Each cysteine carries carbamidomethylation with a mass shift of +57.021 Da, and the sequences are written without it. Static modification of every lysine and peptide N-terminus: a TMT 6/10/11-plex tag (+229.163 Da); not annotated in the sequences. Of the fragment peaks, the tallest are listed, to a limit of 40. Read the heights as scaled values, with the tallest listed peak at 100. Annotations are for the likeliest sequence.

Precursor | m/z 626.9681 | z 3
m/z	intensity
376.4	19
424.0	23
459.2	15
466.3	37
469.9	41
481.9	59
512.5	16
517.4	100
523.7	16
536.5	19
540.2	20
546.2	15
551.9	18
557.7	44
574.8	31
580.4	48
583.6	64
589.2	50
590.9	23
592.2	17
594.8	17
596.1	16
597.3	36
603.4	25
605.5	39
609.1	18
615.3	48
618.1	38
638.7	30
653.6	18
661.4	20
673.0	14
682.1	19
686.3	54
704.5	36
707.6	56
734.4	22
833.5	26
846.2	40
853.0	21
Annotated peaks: y3 +YQR (466.3), y5 +GY (686.3), y6 +C (846.2), y6^2 (424.0), y7^2 +A (459.2), y8^2 +E (523.7), b4 (704.5), b5 +E (833.5), b6^2 +E (481.9), b7^2 +A (517.4), b8^2 +C (597.3), b10^2 +GY (707.6), b12^2 +YQ (853.0)
Ranked matches:
#1 DLVFEEACGYYQR, 99%
Molecular formula: C81[13C]4H124N19[15N]O26S
Theoretical neutral mass: 1877.8821 Da
Explained intensity: 41%
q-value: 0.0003
Protein match: BLOC-2 complex member HPS6 (HPS6, Q86YV9)
Position in protein: 401-413
Protein's organism: Homo sapiens
Residues whose order the peaks leave open: D1-F4, G9-Y10, Y11-Q12

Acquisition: The sample was obtained from Homo sapiens. Sample conditions: run type: fraction series; material: hiPSC-derived pancreatic endocrine cells and adult pancreatic islets (mixed in TMT pool); extract: basic pH reversed-phase peptide fraction. enzyme=trypsin. How were the spectra acquired? On Orbitrap Fusion, using CID. Expect fragment mass errors of up to 0.5 m/z.